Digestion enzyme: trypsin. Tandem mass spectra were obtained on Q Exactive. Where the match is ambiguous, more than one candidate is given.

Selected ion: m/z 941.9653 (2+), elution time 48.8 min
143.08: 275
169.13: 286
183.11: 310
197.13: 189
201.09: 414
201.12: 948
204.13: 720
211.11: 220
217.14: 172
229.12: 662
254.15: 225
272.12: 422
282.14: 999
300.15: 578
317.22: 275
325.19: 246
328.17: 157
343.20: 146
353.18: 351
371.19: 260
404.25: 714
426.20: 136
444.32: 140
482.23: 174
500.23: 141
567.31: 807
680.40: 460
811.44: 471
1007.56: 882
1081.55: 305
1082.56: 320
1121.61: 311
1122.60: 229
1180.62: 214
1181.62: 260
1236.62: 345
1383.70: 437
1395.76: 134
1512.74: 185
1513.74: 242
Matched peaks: 204.13 y2, 317.22 y3, 404.25 y4, 567.31 y5, 680.40 y6, 811.44 y7, 1007.56 y9, 1121.61 y10, 1236.62 y11, 1383.70 y12, 1512.74 y13, 229.12 b2, 300.15 b3, 371.19 b4, 500.23 b5, 211.11 b2-H2O, 282.14 b3-H2O, 353.18 b4-H2O, 482.23 b5-H2O, 201.12 a2, 343.20 a4, 143.08 int AA, 169.13 int PV-CO, 197.13 int PV, 201.09 int AE, 272.12 int AAE, 328.17 int PVM, 426.20 int DNPV, 1513.74 y13 13C
Interpretation: EVAAEFDNPVMLYSIGK
Estimated confidence: 0.99
Modifications: none | Precursor error: -1.2 ppm | Intensity explained: 83% | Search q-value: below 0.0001 | Observed mass: 1881.916 Da | Stretches of unproven order: E1-V2, P9-V10, G16-K17